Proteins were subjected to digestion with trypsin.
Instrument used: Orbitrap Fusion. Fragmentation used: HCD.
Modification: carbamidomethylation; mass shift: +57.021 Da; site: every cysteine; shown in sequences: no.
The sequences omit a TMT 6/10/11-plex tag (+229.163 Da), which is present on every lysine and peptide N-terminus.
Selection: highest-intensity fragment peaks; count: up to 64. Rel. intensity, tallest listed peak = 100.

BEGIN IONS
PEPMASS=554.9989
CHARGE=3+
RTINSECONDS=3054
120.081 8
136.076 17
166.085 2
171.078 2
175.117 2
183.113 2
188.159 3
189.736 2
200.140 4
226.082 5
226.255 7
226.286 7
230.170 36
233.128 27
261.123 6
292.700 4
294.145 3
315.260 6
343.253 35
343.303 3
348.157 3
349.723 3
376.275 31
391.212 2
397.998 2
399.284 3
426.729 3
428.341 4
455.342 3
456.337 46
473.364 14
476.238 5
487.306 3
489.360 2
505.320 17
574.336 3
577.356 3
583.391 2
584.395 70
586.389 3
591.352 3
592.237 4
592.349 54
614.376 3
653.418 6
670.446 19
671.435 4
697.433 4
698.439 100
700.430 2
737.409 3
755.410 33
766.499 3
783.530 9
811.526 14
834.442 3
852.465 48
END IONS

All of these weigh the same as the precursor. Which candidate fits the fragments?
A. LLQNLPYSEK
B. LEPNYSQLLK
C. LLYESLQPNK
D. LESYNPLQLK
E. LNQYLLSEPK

The answer is A.

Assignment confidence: confident, 99%
Assignments: 136.076 Y immonium, 230.170 cleaved tag, 233.128 int(PY-CO), 261.123 int(PY), 315.260 a1, 343.253 b1, 348.157 int(PYS), 376.275 y1, 428.341 a2, 456.337 b2, 487.306 y2-H2O, 505.320 y2, 574.336 y3-H2O, 584.395 b3, 592.349 y3, 670.446 a4, 698.439 b4, 737.409 y4-H2O, 755.410 y4, 783.530 a5, 811.526 b5, 852.465 y5